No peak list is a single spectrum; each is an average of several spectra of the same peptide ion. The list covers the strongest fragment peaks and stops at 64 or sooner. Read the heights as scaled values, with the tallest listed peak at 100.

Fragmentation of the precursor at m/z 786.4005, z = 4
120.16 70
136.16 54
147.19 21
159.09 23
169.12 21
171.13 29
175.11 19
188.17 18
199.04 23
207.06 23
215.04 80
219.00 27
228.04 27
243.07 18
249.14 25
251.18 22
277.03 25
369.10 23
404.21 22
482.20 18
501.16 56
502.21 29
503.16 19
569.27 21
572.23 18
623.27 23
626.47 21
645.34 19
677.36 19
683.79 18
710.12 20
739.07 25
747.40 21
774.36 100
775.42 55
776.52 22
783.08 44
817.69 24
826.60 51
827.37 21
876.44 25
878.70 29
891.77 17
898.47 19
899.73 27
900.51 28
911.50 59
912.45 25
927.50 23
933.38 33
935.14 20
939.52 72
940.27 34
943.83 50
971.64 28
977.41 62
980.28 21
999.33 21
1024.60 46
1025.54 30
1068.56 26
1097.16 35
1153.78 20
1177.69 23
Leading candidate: DVIGEVSHLSGYSFSAQNNIIHPSSVLGSK
Estimated confidence: 0.99
Modifications: none
Formula: C138H216N38O46
Monoisotopic mass: 3141.5731 Da
Fragment matches:
120.16 70 immonium F
136.16 54 immonium Y
147.19 21 y1
159.09 23 ?
169.12 21 ?
171.13 29 ?
175.11 19 ?
188.17 18 ?
199.04 23 ?
207.06 23 ?
215.04 80 b2
219.00 27 ?
228.04 27 ?
243.07 18 ?
249.14 25 ?
251.18 22 ?
277.03 25 ?
369.10 23 ?
404.21 22 y4
482.20 18 ?
501.16 56 ?
502.21 29 ?
503.16 19 ?
569.27 21 y11^2
572.23 18 y6-H2O
623.27 23 ?
626.47 21 y12^2
645.34 19 ?
677.36 19 y7
683.79 18 y19^3 or y13^2
710.12 20 ?
739.07 25 ?
747.40 21 y14^2
774.36 100 y8
775.42 55 y8 13C
776.52 22 ?
783.08 44 y15^2
817.69 24 ?
826.60 51 y16^2
827.37 21 ?
876.44 25 ?
878.70 29 ?
891.77 17 ?
898.47 19 ?
899.73 27 ?
900.51 28 ?
911.50 59 y9
912.45 25 y9 13C
927.50 23 ?
933.38 33 ?
935.14 20 ?
939.52 72 y27^3
940.27 34 ?
943.83 50 y18^2
971.64 28 ?
977.41 62 ?
980.28 21 ?
999.33 21 ?
1024.60 46 y10
1025.54 30 y10 13C
1068.56 26 ?
1097.16 35 y21^2
1153.78 20 y22^2
1177.69 23 ?

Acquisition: organism=Zea mays. Frag. method: HCD. MS2 resolution: low (0.5 m/z tolerance).